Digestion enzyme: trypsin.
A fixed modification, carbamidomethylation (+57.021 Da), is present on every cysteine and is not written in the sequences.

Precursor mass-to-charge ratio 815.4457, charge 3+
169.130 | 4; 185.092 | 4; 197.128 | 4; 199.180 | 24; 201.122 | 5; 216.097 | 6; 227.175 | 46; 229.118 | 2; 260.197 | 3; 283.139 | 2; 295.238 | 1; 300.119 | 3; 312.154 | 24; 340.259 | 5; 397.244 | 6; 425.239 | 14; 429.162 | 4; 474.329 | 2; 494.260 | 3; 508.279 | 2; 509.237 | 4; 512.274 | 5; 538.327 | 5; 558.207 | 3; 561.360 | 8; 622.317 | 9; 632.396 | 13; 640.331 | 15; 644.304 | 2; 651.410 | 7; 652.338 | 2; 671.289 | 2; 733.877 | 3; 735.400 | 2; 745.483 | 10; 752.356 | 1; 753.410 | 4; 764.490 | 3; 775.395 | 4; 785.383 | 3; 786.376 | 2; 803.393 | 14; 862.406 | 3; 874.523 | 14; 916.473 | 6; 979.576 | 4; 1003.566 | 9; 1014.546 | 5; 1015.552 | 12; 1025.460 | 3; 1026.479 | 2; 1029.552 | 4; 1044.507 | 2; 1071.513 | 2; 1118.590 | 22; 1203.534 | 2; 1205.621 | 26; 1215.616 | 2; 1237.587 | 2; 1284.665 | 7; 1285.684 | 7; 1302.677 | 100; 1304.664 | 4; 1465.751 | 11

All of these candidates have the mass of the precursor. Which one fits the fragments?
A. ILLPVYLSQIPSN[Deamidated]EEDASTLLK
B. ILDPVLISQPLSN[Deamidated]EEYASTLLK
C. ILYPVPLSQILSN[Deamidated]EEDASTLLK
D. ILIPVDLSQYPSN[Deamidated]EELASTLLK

Best fit: D

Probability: 99%
Interpreted peaks: {"y2": 260.197, "y4": 474.329, "y5": 561.360, "y6": 632.396, "y7": 745.483, "y8": 874.523, "y9": 1003.566, "y10": 1118.590, "y11": 1205.621, "y12": 1302.677, "y13": 1465.751, "b2": 227.175, "b3": 340.259, "b6": 651.410, "b7": 764.490, "b9": 979.576, "y12-H2O": 1284.665, "y19-NH3++": 1044.507, "a2": 199.180, "PS internal": 185.092, "PV internal": 197.128, "LS internal": 201.122, "SQ internal": 216.097, "DL internal": 229.118, "PSN[Deamidated] internal": 300.119, "PVD internal": 312.154, "IPVD internal": 425.239, "PSN[Deamidated]E internal": 429.162, "PVDLS internal": 512.274, "PSN[Deamidated]EE internal": 558.207, "PVDLSQ internal": 640.331, "PSN[Deamidated]EEL internal": 671.289}